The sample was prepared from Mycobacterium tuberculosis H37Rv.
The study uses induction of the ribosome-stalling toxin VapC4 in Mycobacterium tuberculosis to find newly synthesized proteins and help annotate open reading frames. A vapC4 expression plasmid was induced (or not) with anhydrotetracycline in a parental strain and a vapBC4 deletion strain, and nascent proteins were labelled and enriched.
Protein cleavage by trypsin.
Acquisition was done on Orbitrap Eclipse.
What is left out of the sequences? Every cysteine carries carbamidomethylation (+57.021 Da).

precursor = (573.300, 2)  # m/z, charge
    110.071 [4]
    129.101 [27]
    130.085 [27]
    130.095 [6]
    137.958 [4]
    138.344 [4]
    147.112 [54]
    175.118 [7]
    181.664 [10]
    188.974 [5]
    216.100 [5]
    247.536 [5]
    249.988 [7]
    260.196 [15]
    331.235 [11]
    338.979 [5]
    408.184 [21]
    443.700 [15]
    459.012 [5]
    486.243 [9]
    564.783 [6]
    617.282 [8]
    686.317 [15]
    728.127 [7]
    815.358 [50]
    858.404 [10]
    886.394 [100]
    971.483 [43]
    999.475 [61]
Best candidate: SQNRAEEAIK
Match probability: 99%
Elemental formula: C46H80N16O18; Cleavages seen: 6 of 9; Protein match: Probable beta-ketoacyl CoA thiolase FadA3 (fadA3, O53422); Neutral mass: 1144.585 Da
Peak assignments: 129.101 -> y1-H2O, 130.085 -> y1-NH3, 147.112 -> y1, 216.100 -> b2, 260.196 -> y2, 331.235 -> y3, 408.184 -> b7^2, 443.700 -> b8^2, 486.243 -> b4, 564.783 -> precursor-NH3^2, 686.317 -> b6, 815.358 -> b7, 858.404 -> a8, 886.394 -> b8, 971.483 -> a9, 999.475 -> b9